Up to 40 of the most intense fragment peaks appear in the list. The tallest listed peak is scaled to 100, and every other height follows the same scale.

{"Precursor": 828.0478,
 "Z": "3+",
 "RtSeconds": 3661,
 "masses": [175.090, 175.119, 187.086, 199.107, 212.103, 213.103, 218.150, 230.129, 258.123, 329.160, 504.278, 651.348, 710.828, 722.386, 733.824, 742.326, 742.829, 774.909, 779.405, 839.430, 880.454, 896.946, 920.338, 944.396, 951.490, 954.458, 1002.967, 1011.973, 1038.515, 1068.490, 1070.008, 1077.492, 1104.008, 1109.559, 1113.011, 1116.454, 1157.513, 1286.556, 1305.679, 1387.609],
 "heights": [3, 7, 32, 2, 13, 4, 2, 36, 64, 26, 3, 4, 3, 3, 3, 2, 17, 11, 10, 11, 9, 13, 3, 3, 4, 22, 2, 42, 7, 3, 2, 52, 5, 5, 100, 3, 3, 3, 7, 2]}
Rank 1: AWAMDDDESRPVASATGAFTVER [99%]
Mods: none | Calculated monoisotopic mass: 2481.1231 Da | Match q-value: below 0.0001 | Protein's organism: Paracoccus denitrificans | Measured neutral mass: 2481.122 Da | Stretches of unproven order: A1-W2, S9-R10, P11-V12, T20-E22
Peak annotations: {"y1+": 175.119, "a2+": 230.129, "b2+": 258.123, "b3+": 329.160, "y4+": 504.278, "y5+": 651.348, "y6+": 722.386, "y15++": 774.909, "y7+": 779.405, "y16++": 839.430, "y8+": 880.454, "y17++": 896.946, "y9+": 951.490, "y18++": 954.458, "y19-H2O++": 1002.967, "y19++": 1011.973, "y10+": 1038.515, "y20-H2O++": 1068.490, "y20++": 1077.492, "y21-H2O++": 1104.008, "y11+": 1109.559, "y21++": 1113.011, "y13+": 1305.679}

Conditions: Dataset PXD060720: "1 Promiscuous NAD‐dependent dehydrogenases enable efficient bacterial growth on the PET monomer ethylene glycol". The sample material stems from Paracoccus denitrificans SD1. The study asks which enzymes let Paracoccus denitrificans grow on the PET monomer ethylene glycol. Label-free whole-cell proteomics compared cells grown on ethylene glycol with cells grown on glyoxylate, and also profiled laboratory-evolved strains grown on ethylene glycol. Sample conditions: material: cells. Digestion of the proteins employed trypsin. MS instrument: Orbitrap Exploris 480 | fragmentation: HCD.